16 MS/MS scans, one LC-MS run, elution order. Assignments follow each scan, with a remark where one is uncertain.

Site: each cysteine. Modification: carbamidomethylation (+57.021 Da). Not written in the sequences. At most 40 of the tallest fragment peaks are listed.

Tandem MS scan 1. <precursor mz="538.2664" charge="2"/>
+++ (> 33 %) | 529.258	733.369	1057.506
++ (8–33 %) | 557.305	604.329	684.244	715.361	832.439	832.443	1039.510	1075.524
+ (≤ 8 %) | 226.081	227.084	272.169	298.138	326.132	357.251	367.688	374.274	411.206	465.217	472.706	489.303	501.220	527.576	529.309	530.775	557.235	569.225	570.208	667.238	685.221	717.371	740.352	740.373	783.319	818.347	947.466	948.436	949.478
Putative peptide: no confident match

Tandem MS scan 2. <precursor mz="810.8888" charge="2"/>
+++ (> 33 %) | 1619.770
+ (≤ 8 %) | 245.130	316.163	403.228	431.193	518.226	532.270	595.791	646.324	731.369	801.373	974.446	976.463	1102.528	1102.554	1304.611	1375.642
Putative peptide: no peptide assigned
Some peaks fit a peptide that may have been co-isolated: MIADSKNEAQEAGQK (2+), giving b2+ 245.130, y4+ 403.228, b4+ 431.193, b5+ 518.226, y5+ 532.270, b6+ 646.324, y7+ 731.369, y10+ 1102.554, y12+ 1304.611, y13+ 1375.642

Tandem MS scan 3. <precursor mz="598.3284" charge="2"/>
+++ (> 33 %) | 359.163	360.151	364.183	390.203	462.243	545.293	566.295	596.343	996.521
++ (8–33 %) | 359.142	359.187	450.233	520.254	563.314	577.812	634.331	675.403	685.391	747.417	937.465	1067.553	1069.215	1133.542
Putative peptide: KASYIIGSNSR (0.80)
Fragment matches: {"y5+": 520.254, "y9+": 996.521, "y10+ +A": 1067.553, "b4+": 450.233, "b5+ +I": 563.314, "y3-NH3+": 359.163}

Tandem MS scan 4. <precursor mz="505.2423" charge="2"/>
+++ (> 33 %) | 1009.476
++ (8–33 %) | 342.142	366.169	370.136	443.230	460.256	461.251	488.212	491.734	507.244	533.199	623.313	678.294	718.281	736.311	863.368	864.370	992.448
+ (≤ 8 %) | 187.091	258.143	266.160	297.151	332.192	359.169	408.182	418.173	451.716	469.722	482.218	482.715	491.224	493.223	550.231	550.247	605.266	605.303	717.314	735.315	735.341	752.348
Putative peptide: unassigned

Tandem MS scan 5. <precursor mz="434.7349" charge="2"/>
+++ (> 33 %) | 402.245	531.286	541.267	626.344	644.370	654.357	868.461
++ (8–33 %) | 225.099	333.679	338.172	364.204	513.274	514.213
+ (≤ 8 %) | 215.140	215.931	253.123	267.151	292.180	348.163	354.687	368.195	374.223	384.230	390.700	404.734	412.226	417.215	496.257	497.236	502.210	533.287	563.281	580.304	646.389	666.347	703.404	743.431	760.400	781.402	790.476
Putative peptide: unassigned

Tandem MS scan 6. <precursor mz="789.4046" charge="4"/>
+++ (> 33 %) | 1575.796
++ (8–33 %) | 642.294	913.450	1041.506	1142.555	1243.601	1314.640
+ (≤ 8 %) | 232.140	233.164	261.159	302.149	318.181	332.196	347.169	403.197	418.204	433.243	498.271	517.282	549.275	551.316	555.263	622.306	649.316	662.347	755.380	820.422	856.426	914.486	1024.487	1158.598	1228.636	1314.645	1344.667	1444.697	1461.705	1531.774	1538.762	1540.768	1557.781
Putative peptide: none found

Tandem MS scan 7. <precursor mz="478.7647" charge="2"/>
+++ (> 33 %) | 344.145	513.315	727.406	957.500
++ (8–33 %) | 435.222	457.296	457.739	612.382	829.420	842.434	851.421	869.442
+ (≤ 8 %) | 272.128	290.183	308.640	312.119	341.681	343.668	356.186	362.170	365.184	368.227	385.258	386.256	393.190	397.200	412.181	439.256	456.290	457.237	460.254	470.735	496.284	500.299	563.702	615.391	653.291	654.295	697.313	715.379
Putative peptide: unknown
Some peaks fit a peptide that may have been co-isolated: LDDVGAPIR (2+), giving b3+ 344.145, y3+ 385.258, y4+ 456.290, y5+ 513.315, y6+ 612.382, y7+ 727.406, y8+ 842.434

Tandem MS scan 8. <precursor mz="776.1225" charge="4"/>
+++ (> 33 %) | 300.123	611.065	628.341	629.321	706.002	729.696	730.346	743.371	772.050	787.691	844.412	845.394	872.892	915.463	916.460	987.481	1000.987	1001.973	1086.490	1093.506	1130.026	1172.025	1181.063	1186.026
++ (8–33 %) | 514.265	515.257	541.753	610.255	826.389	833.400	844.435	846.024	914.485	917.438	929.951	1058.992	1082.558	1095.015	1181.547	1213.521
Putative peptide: unassigned

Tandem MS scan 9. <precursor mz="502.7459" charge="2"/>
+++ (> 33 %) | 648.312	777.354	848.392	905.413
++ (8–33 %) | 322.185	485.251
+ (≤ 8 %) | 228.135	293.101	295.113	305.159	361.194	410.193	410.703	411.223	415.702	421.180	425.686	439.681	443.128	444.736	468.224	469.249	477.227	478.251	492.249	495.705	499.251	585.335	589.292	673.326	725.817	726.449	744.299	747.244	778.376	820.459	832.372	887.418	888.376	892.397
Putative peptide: VGAEYYFR (0.90)
Fragment matches: {"y2+ +FR": 322.185, "y3+ +Y": 485.251, "y4+ +Y": 648.312, "y5+ +E": 777.354, "y6+ +A": 848.392, "y7+ +G": 905.413, "b3+ +VGA": 228.135, "y2-NH3+": 305.159, "y3-NH3+": 468.224}

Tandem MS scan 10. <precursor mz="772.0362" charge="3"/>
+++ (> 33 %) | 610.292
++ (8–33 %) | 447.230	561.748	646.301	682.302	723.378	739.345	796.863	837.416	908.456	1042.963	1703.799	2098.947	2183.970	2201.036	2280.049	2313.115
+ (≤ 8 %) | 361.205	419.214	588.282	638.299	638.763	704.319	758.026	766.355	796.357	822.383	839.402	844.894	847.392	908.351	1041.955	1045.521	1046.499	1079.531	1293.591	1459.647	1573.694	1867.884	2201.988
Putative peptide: no confident match
Some peaks fit a peptide that may have been co-isolated: LTGSYYHNANLGNANIYSANR (3+), giving y4+ 447.230, y5+ 610.292, y6+ 723.378, b7+ 822.383, y7+ 837.416, y8+ 908.456

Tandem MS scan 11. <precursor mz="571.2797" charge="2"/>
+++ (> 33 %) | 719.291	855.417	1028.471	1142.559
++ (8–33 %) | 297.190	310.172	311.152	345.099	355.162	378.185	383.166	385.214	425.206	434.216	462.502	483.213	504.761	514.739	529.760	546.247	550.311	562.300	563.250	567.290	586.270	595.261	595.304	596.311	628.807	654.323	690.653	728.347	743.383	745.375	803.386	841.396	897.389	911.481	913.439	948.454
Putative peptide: no confident match

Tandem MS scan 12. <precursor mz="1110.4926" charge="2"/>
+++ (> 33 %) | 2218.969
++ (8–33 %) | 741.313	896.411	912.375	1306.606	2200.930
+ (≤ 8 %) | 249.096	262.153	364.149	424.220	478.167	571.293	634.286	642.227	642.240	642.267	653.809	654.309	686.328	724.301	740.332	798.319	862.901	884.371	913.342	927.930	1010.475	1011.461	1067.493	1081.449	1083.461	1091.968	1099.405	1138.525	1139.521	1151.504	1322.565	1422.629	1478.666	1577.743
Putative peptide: unidentified
Some peaks fit a peptide that may have been co-isolated: DYSQFVGDPAAGNPNNFYGGK (2+), giving y4+ 424.220, b8+ 912.375, y9+ 1010.475, y10+ 1067.493, y11+ 1138.525, b11+ 1151.504, b13+ 1322.565, y15+ 1478.666, y16+ 1577.743

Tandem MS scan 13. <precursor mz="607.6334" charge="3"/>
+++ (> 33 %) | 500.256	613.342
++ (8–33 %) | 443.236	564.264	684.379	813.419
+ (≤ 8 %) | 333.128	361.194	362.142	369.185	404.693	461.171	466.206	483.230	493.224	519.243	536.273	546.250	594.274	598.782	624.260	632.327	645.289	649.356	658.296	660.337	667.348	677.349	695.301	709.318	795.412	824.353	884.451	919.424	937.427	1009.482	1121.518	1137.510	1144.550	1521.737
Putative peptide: unknown

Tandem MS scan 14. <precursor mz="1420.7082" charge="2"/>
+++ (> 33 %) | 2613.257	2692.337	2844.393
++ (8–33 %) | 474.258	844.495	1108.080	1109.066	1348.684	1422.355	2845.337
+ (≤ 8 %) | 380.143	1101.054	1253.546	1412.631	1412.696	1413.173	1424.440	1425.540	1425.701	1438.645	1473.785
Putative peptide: unassigned

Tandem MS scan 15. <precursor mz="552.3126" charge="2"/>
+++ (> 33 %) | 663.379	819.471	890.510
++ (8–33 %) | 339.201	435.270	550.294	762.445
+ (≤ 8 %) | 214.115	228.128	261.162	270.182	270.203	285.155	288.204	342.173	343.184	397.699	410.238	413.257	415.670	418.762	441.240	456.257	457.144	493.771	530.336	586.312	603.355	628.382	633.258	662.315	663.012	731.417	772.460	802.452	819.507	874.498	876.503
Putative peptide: no confident match

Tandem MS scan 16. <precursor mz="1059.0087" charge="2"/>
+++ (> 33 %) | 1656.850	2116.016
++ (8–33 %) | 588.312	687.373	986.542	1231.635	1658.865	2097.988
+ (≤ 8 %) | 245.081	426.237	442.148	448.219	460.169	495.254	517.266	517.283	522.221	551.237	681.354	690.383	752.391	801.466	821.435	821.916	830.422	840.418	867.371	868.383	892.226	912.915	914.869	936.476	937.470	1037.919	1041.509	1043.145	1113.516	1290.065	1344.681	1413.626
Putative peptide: unassigned

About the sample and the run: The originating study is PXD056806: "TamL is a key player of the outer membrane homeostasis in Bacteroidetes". Species sampled: Flavobacterium johnsoniae. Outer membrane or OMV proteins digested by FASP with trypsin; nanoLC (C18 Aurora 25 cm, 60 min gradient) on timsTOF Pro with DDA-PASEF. The protease here was trypsin. These spectra were measured on timsTOF Pro.